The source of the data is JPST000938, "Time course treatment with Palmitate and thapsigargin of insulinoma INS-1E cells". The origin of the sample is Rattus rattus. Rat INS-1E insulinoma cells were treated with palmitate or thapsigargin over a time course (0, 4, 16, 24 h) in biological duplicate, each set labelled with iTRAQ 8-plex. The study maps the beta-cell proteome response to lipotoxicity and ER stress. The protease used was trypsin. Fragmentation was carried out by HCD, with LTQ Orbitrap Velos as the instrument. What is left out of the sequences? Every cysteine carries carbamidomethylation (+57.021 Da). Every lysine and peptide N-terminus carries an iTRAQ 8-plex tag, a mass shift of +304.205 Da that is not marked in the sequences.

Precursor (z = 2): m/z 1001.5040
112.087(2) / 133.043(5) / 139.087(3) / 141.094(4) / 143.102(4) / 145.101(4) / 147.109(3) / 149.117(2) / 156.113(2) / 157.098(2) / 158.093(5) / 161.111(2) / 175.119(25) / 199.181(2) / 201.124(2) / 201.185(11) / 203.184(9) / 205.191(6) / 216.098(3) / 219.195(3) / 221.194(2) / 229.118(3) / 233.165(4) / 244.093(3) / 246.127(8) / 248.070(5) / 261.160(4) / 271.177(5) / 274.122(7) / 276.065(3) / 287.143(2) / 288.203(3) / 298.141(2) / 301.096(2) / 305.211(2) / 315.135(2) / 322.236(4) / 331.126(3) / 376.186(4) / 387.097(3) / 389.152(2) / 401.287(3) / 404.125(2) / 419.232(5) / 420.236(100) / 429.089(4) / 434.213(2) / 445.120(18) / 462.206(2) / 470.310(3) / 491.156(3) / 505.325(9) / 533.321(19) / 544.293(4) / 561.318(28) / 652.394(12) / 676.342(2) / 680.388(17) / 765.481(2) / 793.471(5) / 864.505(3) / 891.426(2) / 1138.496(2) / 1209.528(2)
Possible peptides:
1) DLFLASCSQDCLIR: confident, 99%
Modifications: only the fixed ones; Theoretical neutral mass: 2000.9966 Da; Mass error: -1.6 ppm; Matched intensity: 74%; Backbone bonds with an ion: 11 of 13; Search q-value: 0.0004; From protein: Elongator complex protein 2 (Elp2, Q496Z0); Location: 221-234; Residues the ladder does not order: S6-C7, S8-Q9
Annotated peaks:
mz,ion
112.087,imm. R-17
133.043,imm. C(cam)
158.093,y_1-17
175.119,y_1
216.098,internal SQ
233.165,internal LF-28
244.093,internal QD
246.127,internal CL-28
248.070,internal SC
261.160,internal LF
271.177,y_2-17
274.122,internal CL
276.065,internal DC
288.203,y_2
305.211,whole tag
331.126,internal SQD
389.152,internal DCL
401.287,y_3
404.125,internal QDC
419.232,internal FLAS
420.236,b_1
491.156,internal CSQD
505.325,a_2
533.321,b_2
544.293,y_4-17
561.318,y_4
652.394,a_3
676.342,y_5
680.388,b_3
765.481,a_4
793.471,b_4
864.505,b_5
891.426,y_7
1138.496,y_9
1209.528,y_10